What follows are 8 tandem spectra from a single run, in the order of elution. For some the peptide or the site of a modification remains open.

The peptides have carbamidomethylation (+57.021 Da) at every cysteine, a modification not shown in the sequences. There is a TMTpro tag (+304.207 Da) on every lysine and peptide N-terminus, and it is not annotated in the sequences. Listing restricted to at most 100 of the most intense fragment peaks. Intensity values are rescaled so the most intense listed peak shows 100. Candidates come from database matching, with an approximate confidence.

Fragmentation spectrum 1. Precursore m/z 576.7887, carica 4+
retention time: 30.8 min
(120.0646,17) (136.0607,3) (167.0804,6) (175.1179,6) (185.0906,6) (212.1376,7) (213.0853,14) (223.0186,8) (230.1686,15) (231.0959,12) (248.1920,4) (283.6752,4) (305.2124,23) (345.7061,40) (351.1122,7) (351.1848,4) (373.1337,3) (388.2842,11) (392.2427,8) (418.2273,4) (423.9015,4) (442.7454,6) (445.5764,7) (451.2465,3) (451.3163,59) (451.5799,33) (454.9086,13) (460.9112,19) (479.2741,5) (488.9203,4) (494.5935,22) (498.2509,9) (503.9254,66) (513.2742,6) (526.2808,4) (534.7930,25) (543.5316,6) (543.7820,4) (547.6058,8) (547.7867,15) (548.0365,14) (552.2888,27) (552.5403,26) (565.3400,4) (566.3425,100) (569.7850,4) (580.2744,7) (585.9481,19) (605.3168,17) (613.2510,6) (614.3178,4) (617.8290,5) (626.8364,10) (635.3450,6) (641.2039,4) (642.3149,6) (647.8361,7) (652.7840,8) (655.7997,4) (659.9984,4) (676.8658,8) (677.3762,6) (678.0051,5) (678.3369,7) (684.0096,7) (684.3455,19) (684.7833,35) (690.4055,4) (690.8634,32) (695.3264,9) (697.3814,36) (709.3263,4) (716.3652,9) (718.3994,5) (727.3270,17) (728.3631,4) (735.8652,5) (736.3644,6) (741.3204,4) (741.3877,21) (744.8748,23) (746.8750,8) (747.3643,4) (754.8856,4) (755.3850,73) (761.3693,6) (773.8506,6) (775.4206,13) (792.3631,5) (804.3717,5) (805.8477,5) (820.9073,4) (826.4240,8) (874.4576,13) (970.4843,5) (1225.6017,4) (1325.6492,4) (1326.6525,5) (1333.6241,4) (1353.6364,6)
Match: SSGS(+79.97)LGHRPSQEMDK [high]
Modifications: phosphorylation on S4; Intensity explained: 43%; Observed mass: 2303.126 Da
Interpreted peaks: y2 at 566.3425, b12-H3PO4²⁺ at 755.3850, y1 at 451.3163, y3 at 697.3814, b11-H3PO4²⁺ at 690.8634, prec-H3PO4⁴⁺ at 552.2888, prec-H3PO4⁴⁺ 13C at 552.5403, b8-H3PO4²⁺ at 534.7930, y10²⁺ at 744.8748, cleaved tag at 305.2124, b4-H3PO4 at 605.3168, b6-H3PO4 at 775.4206, b10-H3PO4²⁺ at 626.8364, y9²⁺ at 716.3652, y4 at 826.4240, b1 at 392.2427, y8²⁺ at 647.8361, y10-NH3²⁺ at 736.3644, y10-H2O²⁺ at 735.8652, b2 at 479.2741, b12²⁺ at 804.3717, b5-H3PO4 at 718.3994, y2²⁺ at 283.6752, y7²⁺ at 569.7850, b13-H3PO4²⁺ at 820.9073, int. GHR at 351.1848

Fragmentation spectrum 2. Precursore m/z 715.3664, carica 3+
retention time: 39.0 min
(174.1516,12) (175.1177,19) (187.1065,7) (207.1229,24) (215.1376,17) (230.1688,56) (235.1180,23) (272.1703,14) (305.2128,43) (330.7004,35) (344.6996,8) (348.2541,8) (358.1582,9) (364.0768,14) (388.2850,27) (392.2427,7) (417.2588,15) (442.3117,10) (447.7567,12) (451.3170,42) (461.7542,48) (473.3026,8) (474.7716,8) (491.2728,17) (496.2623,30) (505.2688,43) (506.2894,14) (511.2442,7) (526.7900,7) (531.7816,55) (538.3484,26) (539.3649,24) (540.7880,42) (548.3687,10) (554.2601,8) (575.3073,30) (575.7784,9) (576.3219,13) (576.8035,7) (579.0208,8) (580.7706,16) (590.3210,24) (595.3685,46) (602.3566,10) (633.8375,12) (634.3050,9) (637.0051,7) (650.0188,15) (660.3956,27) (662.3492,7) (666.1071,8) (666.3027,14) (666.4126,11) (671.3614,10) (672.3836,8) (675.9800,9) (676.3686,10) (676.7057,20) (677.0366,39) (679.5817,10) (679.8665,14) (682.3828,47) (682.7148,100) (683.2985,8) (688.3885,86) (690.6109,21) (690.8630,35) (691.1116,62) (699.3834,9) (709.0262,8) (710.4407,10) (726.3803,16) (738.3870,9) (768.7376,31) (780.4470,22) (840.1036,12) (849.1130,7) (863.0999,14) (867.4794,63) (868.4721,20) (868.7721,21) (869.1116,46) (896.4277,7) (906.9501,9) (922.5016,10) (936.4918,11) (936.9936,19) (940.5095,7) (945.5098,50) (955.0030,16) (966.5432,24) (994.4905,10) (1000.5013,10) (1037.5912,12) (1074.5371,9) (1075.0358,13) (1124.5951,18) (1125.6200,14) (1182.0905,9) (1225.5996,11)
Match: SNS(+79.97)LPHSAVSNAGSK [very high]
Modifications: phosphorylation on S3; Intensity explained: 40%; Protein's organism: Homo sapiens; Observed mass: 2143.077 Da
Interpreted peaks: prec-H3PO4³⁺ at 682.7148, b4-H3PO4 at 688.3885, y6 at 867.4794, b6-H3PO4²⁺ at 461.7542, y3 at 595.3685, b7-H3PO4²⁺ at 505.2688, cleaved tag at 305.2128, y1 at 451.3170, b8-H3PO4²⁺ at 540.7880, b11-H3PO4²⁺ at 690.8630, b3-H3PO4 at 575.3073, y2 at 538.3484, y7 at 966.5432, b9-H3PO4²⁺ at 590.3210, y5 at 780.4470, y12³⁺ at 491.2728, b12-H3PO4²⁺ at 726.3803, b8-H2O²⁺ at 580.7706, b2 at 506.2894, y11²⁺ at 679.8665, y8 at 1037.5912, b10-H3PO4²⁺ at 633.8375, y4 at 666.4126, b6-H3PO4 at 922.5016, y11-NH3²⁺ at 671.3614, y7-H2O²⁺ at 474.7716, b7²⁺ at 554.2601, b1 at 392.2427

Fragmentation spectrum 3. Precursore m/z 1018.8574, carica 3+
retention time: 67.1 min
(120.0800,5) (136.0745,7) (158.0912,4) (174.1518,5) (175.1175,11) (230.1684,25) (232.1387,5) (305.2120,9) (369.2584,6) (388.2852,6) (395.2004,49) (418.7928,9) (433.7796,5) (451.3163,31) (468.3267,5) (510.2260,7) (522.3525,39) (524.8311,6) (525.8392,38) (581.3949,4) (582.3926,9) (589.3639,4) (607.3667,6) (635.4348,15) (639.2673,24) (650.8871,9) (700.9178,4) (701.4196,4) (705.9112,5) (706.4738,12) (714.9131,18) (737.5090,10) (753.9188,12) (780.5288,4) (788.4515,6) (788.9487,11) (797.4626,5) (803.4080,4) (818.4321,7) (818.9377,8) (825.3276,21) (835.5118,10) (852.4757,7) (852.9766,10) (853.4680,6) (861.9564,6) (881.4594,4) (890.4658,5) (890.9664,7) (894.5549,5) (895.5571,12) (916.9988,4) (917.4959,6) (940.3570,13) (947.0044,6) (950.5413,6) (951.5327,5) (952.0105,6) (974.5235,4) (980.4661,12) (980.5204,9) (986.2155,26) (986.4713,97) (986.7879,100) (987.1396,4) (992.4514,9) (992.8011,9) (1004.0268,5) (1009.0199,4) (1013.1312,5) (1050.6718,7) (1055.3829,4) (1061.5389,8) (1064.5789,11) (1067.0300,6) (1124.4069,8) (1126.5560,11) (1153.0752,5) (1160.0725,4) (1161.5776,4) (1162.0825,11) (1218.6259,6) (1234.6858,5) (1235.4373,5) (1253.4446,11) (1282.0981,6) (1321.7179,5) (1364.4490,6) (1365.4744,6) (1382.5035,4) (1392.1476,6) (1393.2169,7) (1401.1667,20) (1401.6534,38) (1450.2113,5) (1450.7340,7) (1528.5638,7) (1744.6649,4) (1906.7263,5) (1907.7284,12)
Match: KELS(+79.97)QNTDESGLNDEAIAK [high] / KELSQNT(+79.97)DESGLNDEAIAK [very low]
Same sequence; the site is what is uncertain.
Modifications: phosphorylation on S4; Intensity explained: 22%; Protein's organism: Homo sapiens; Observed mass: 3053.550 Da
Interpreted peaks, taking the likeliest candidate: y2 at 522.3525, y1 at 451.3163, y3 at 635.4348, b8-H3PO4²⁺ at 753.9188, y4 at 706.4738, y7 at 1064.5789, b16-H3PO4²⁺ 13C at 1162.0825, b1 at 737.5090, y5 at 835.5118, cleaved tag at 305.2120, b9-H3PO4²⁺ 13C at 818.9377, b14-H3PO4²⁺ at 1061.5389, b9-H3PO4²⁺ at 818.4321, b11-H3PO4²⁺ 13C at 890.9664, b10-H3PO4²⁺ at 861.9564, b12-H3PO4²⁺ at 947.0044, b4-H3PO4²⁺ at 524.8311, b1²⁺ at 369.2584, y6 at 950.5413, b2²⁺ at 433.7796, b11-H3PO4²⁺ at 890.4658, y9 at 1234.6858, b13-H3PO4²⁺ at 1004.0268, y10 at 1321.7179, b16-H3PO4²⁺ at 1161.5776

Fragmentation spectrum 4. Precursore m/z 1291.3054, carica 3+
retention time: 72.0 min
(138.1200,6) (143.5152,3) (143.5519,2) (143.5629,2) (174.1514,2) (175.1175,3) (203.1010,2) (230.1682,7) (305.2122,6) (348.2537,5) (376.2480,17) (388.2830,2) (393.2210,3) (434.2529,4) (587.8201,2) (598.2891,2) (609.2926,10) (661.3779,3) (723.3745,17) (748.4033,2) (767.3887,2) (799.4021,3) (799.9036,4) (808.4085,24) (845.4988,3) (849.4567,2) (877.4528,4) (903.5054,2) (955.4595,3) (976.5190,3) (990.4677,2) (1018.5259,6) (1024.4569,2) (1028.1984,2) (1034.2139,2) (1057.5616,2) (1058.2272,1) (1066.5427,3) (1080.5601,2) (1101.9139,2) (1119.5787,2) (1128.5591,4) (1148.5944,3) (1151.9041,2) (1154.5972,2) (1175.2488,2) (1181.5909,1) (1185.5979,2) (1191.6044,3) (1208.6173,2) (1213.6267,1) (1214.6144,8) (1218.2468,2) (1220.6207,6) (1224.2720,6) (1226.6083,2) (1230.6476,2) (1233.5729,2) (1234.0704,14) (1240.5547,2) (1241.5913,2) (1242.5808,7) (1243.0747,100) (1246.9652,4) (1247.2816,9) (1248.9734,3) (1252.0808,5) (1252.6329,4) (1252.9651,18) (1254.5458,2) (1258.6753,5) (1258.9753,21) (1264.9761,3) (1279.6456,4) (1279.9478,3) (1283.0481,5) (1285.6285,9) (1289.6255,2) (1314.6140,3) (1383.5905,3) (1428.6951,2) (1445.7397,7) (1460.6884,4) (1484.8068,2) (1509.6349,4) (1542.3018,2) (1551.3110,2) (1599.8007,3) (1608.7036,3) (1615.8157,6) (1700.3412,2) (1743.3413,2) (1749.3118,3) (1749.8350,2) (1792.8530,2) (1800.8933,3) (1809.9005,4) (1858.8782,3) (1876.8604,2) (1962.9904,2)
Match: APTTVEDRVGDST(+79.97)PVSEKPVSAAVDANASESP [moderate] / APTTVEDRVGDS(+79.97)TPVSEKPVSAAVDANASESP [very low]
Same sequence; the site is what is uncertain.
Protein's organism: Homo sapiens; Observed mass: 3870.894 Da
Interpreted peaks, taking the likeliest candidate: b13-H3PO4²⁺ at 808.4085, b11²⁺ at 723.3745, b1 at 376.2480, prec-NH3³⁺ at 1285.6285, b11 at 1445.7397, cleaved tag at 305.2122, b13-H3PO4 at 1615.8157, b7 at 1018.5259, a1 at 348.2537, b18²⁺ at 1279.6456, y14 at 1314.6140, b15²⁺ at 955.4595, int. PVSEK at 845.4988, y2 at 203.1010, b6 at 903.5054, b14-H2O at 1792.8530, b11-NH3 at 1428.6951, b8²⁺ at 587.8201, y17 at 1962.9904, b18-H3PO4²⁺ at 1230.6476, b16-NH3²⁺ at 990.4677

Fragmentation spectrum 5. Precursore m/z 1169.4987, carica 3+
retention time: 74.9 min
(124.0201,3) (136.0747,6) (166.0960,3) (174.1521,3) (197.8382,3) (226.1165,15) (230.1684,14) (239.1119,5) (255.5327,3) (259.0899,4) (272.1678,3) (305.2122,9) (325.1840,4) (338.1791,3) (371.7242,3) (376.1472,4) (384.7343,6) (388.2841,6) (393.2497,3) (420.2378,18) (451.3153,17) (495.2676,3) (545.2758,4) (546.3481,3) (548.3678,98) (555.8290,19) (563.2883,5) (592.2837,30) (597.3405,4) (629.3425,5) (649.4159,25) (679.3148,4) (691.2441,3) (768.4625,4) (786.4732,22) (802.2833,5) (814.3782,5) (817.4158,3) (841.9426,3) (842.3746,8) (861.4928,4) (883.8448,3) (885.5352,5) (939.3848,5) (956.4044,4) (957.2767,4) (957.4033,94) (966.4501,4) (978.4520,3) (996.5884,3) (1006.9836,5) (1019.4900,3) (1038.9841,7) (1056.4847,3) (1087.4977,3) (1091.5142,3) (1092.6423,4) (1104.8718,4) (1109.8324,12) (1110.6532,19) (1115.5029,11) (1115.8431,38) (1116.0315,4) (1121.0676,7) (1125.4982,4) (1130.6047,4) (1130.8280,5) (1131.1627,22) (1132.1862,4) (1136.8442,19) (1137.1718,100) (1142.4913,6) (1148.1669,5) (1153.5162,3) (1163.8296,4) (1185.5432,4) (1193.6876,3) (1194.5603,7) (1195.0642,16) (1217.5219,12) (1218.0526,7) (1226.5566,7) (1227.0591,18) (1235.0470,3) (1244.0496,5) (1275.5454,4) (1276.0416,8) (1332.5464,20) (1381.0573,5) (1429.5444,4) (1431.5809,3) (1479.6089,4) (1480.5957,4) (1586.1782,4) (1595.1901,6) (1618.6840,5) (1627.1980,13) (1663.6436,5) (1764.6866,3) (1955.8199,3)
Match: DGDSYDPYDFS(+79.97)DTEEEM(+15.99)PQVHTPK [high] / DGDSYDPYDFSDT(+79.97)EEEM(+15.99)PQVHTPK [very low]
Same sequence; the site is what is uncertain.
Modifications: phosphorylation on S11 and oxidation on M17; Intensity explained: 57%; Protein's organism: Homo sapiens; Observed mass: 3505.474 Da
Interpreted peaks, taking the likeliest candidate: y2 at 548.3678, b6 at 957.4033, b3 at 592.2837, y3 at 649.4159, y4 at 786.4732, b9 at 1332.5464, prec-H3PO4³⁺ at 1136.8442, y7 at 1110.6532, y7²⁺ at 555.8290, y18-H3PO4²⁺ 13C at 1227.0591, b1 at 420.2378, y1 at 451.3153, int. PQ at 226.1165, b8 at 1217.5219, cleaved tag at 305.2122, b5 at 842.3746, y18²⁺ 13C at 1276.0416, y15-H3PO4²⁺ at 1038.9841, y18-H3PO4²⁺ at 1226.5566, imm. Y at 136.0747, y4-H2O²⁺ at 384.7343, b6-H2O at 939.3848, y5 at 885.5352, prec-CH4SO³⁺ at 1148.1669, b12-H3PO4 at 1663.6436, a5 at 814.3782, int. HT at 239.1119, y8²⁺ at 629.3425, int. PQVHT at 563.2883, b21²⁺ at 1429.5444, y18²⁺ at 1275.5454, b4 at 679.3148, int. EE at 259.0899, int. PQV at 325.1840, y4-H2O at 768.4625, prec-NH3³⁺ at 1163.8296, b10 at 1479.6089, y7-H2O at 1092.6423, int. YDP at 376.1472, int. VHT at 338.1791, y8-CH4SO at 1193.6876

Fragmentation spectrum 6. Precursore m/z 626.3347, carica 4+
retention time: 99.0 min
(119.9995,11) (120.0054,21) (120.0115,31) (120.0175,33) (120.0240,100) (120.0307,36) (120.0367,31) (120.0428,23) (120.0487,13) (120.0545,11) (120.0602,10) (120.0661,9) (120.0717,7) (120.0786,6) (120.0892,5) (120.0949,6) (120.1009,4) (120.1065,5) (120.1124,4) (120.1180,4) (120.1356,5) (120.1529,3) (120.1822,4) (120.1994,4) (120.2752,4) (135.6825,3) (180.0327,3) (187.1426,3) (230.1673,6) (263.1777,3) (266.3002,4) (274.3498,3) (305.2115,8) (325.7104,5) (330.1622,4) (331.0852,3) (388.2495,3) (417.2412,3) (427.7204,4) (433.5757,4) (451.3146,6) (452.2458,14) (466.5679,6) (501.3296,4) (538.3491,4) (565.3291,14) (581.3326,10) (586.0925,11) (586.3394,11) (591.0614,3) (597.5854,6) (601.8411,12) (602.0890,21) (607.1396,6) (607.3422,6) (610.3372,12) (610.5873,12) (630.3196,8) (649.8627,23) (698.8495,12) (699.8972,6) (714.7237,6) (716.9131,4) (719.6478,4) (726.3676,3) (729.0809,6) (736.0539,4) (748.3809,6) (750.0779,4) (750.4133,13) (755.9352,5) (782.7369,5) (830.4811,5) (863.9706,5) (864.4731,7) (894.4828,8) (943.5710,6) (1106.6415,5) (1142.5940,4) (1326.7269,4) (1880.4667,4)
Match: M(+15.99)IISELVHNNLRGS(+79.97)SK [high]
Modifications: oxidation on M1 and phosphorylation on S14; Intensity explained: 27%; Observed mass: 2501.310 Da
Interpreted peaks: y9-H3PO4²⁺ at 649.8627, prec-H3PO4⁴⁺ 13C at 602.0890, b1 at 452.2458, b2 at 565.3291, prec-CH4SO⁴⁺ at 610.3372, prec-H3PO4⁴⁺ at 601.8411, y9²⁺ at 698.8495, prec-CH4SO⁴⁺ 13C at 610.5873, y8-H3PO4²⁺ at 581.3326, cleaved tag at 305.2115, b5 at 894.4828, y8²⁺ at 630.3196, y13-H3PO4²⁺ 13C at 864.4731, b6-CH4SO at 943.5710, y1 at 451.3146, y10²⁺ at 748.3809, y13-H3PO4²⁺ at 863.9706, y11-H3PO4²⁺ at 755.9352, b7 at 1106.6415, b2-CH4SO at 501.3296, y2 at 538.3491

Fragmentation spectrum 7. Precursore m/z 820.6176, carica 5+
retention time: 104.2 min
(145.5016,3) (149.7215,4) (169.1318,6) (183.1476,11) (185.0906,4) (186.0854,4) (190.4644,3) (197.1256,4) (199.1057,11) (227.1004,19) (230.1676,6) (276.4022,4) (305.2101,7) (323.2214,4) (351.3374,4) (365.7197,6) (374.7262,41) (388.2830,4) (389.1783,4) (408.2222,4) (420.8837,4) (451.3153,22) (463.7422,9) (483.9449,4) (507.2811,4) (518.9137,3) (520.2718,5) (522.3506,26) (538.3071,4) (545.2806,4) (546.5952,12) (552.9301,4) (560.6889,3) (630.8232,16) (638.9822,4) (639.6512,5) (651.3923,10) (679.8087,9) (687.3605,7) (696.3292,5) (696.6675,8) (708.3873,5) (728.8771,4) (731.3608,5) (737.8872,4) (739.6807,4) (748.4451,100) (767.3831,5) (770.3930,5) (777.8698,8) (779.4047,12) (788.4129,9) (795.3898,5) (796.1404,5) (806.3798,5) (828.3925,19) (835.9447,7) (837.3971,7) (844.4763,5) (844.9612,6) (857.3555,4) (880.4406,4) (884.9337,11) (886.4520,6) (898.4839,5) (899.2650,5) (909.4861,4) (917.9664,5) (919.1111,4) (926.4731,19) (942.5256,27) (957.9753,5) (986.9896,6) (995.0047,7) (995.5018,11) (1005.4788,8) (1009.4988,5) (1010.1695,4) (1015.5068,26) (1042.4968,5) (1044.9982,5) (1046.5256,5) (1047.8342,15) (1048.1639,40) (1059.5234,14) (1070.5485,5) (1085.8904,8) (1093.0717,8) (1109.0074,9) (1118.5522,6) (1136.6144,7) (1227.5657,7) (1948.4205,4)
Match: LRSFS(+79.97)MHDLTTIQGDEPVGQRPYQPLPEAK [moderate] / LRS(+79.97)FSMHDLTTIQGDEPVGQRPYQPLPEAK [very low]
Same sequence; the site is what is uncertain.
Protein's organism: Homo sapiens; Observed mass: 4098.052 Da
Interpreted peaks, taking the likeliest candidate: y4 at 748.4451, y4²⁺ at 374.7262, b24³⁺ 13C at 1048.1639, y14²⁺ at 942.5256, y2 at 522.3506, y1 at 451.3153, int. EP at 227.1004, b11-H2O²⁺ at 828.3925, b8-H3PO4²⁺ at 630.8232, b24³⁺ at 1047.8342, b16-H3PO4²⁺ at 1059.5234, int. EP-CO at 199.1057, b12-H2O²⁺ at 884.9337, b15-H3PO4²⁺ 13C at 995.5018, y3 at 651.3923, b11-H3PO4²⁺ at 788.4129, b8²⁺ at 679.8087, b10-H2O²⁺ at 777.8698, b15³⁺ 13C at 696.6675, y17²⁺ at 1093.0717, cleaved tag at 305.2101, b15-H3PO4²⁺ at 995.0047, b11²⁺ at 837.3971, b9-H3PO4²⁺ at 687.3605, int. PV-CO at 169.1318, y4-H2O²⁺ at 365.7197, b15³⁺ at 696.3292, b13²⁺ at 957.9753, int. QRPY at 545.2806, b10-H3PO4²⁺ at 737.8872, int. QG at 186.0854, b13³⁺ at 638.9822, int. PVGQR at 538.3071, int. PYQ at 389.1783, int. PV at 197.1256

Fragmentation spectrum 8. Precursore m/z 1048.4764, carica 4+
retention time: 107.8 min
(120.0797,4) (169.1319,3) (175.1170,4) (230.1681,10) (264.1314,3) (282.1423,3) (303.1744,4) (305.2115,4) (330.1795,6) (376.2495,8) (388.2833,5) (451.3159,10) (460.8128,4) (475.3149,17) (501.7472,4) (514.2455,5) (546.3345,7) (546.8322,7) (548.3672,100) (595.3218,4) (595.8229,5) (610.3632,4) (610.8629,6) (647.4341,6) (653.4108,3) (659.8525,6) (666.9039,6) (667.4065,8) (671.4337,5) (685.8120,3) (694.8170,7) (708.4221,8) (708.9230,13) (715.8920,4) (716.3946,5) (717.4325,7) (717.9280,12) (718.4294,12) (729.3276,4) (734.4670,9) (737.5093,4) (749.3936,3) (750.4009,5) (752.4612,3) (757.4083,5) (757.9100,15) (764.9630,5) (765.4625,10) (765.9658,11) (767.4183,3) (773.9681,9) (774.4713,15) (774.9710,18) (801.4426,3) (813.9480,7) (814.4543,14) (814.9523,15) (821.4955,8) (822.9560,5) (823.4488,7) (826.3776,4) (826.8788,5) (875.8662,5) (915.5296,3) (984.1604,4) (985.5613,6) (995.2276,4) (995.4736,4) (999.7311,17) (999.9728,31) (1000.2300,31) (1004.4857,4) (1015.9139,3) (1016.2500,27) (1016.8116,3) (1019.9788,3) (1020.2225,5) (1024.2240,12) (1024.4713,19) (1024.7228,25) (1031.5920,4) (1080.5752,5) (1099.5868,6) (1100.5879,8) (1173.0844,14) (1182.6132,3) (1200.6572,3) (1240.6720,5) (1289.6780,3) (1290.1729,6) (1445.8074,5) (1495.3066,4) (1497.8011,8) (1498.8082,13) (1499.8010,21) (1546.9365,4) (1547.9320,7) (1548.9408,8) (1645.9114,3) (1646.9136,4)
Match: AVPVTSFTYINEDFRTES(+79.97)PPS(+79.97)PSSDVEDAREQR [very low] / AVPVTS(+79.97)FTYINEDFRTESPPS(+79.97)PSSDVEDAREQR [very low] / AVPVT(+79.97)SFTYINEDFRTESPPS(+79.97)PSSDVEDAREQR [very low]
Same sequence; the site is what is uncertain.
Observed mass: 4189.876 Da
Interpreted peaks, taking the likeliest candidate: b11 13C2 at 1499.8010, b2 at 475.3149, b11 13C at 1498.8082, b11 at 1497.8011, b1 at 376.2495, y12²⁺ at 694.8170, y5²⁺ at 330.1795, b4 at 671.4337, y15-H3PO4²⁺ 13C at 826.8788, y1 at 175.1170, y2 at 303.1744, cleaved tag at 305.2115, imm. F at 120.0797, y15-H3PO4²⁺ at 826.3776, y13-H3PO4²⁺ at 729.3276, y8²⁺ at 501.7472, y12-H2O²⁺ at 685.8120

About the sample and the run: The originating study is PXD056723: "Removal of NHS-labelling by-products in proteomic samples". The study's record names Homo sapiens and Bos taurus. The sample: strain: Expi293; material: cell line tryptic peptides; treatment: pooled quench conditions; extract: phosphopeptide enriched (Zr IMAC); pooled channels: Tris, hydroxylamine, methylamine quench. Peptides were produced with trypsin as the protease. The instrument was Orbitrap Ascend, and the fragmentation method was HCD.